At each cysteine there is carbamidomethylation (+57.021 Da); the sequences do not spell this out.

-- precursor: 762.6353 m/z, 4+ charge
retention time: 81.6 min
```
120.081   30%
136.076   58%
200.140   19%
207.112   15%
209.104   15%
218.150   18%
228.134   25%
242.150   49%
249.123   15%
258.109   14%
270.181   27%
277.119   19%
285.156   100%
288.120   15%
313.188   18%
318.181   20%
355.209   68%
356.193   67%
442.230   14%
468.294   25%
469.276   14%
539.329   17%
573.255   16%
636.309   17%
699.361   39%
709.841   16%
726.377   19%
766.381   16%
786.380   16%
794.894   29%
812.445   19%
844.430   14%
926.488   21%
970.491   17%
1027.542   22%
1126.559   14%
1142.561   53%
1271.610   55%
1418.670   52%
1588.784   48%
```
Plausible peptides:
  [Carbamyl]-AIGALQEASEAYLVGLFEDTNLCAIHAK [0.99]
Mods: carbamylation on the N-terminus | Theoretical neutral mass: 3046.5070 Da | Precursor mass error: +1.7 ppm | Protein match: Histone H3.3 (H3-3A, P84243) | Precursor neutral mass: 3046.512 Da
Assignments: 285.156 b3+ | 355.209 y3+ | 356.193 b4+ | 136.076 immonium Y | 1271.610 y11+ | 1142.561 y10+ | 1418.670 y12+ | 242.150 internal LQ | 1588.784 y14+ | 699.361 y6+ | 120.081 immonium F | 794.894 y14++ | 270.181 internal LVG | 468.294 y4+ | 228.134 b2+ | 1027.542 y9+ | 926.488 y8+ | 318.181 internal GLF | 726.377 b7+ | 812.445 y7+ | 277.119 internal FE | 200.140 a2+ | 218.150 y2+ | 313.188 internal ALQ | 636.309 y11++ | 539.329 y5+ | 709.841 y12++ | 766.381 y13++ | 786.380 y14-NH3++ | 209.104 internal HA | 288.120 internal EAS | 249.123 internal FE-CO | 844.430 y15++ | 469.276 b5+ | 258.109 internal QE | 442.230 internal ALQE

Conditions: The sample material stems from Homo sapiens. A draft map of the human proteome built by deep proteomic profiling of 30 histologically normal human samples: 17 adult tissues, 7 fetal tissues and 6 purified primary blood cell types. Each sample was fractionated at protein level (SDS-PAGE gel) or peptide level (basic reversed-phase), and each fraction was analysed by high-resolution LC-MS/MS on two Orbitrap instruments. Recorded for this sample: clinical group: histologically normal; time: adult; material: CD4+ T cells; extract: basic reversed-phase peptide fractionation; method: basic reversed-phase fractionation, LTQ Orbitrap Elite; fraction: 01. Fragmentation technique: HCD.